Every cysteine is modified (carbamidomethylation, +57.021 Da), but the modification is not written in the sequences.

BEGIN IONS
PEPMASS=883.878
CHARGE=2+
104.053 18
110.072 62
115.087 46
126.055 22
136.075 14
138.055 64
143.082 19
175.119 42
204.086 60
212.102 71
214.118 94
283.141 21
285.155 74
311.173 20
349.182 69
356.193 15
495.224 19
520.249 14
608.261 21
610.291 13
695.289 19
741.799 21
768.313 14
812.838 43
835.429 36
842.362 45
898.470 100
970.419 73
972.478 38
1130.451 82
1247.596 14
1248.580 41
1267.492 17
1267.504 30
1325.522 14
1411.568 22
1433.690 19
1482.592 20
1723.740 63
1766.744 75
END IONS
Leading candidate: (+43.01)-VAAASGHCGAFSGSDSSR (probable, 90%)
PTMs: carbamylation on the N-terminus | Calculated mass: 1765.7438 Da | Bond coverage: 12 of 17 | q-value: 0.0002 | From protein: Constitutive coactivator of PPAR-gamma-like protein 1 (FAM120A, Q9NZB2) | Residues: 912-929 | Species: Homo sapiens | Observed mass: 1765.741 Da | Residues the ladder does not order: S5-G6, G9-A10, G13-D15
Interpreted peaks:
m/z 214.118: b2
m/z 1130.451: y11
m/z 1766.744: p
m/z 285.155: b3
m/z 970.419: y10
m/z 349.182: y3
m/z 110.072: H immonium
m/z 115.087: a1
m/z 842.362: y8
m/z 812.838: y17++
m/z 175.119: y1
m/z 1267.504: y12
m/z 1411.568: y14
m/z 608.261: y6
m/z 741.799: y15++
m/z 1482.592: y15
m/z 143.082: b1
m/z 695.289: y7
m/z 356.193: b4
m/z 768.313: y16-H2O++

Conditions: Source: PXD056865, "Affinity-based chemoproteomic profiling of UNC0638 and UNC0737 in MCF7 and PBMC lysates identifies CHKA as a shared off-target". The material is from Homo sapiens. Affinity-based chemoproteomics was used to find protein targets of the G9a/GLP inhibitor UNC0638 and its inactive control UNC0737. A biotinylated UNC0638 analogue on streptavidin beads enriched binders from MCF7 or PBMC lysates pre-incubated with DMSO, UNC0638 or UNC0737 as competitors. Lysates competed with 20 µM compound or DMSO, enriched on UNC0965 streptavidin beads, eluted, reduced, alkylated, precipitated, trypsin digested, SPE desalted; nano-UPLC EASY-spray C18, 60 min gradient, Q Exactive DDA top15 HCD, label-free quantification. Sample details: strain: MCF7; material: whole cell lysate; extract: affinity pull-down on immobilised UNC0965 (biotinylated UNC0638). Protease: trypsin. The instrument in this experiment was Q Exactive. Multiply charged fragments may be listed at their singly charged m/z, since the data were charge-deconvoluted.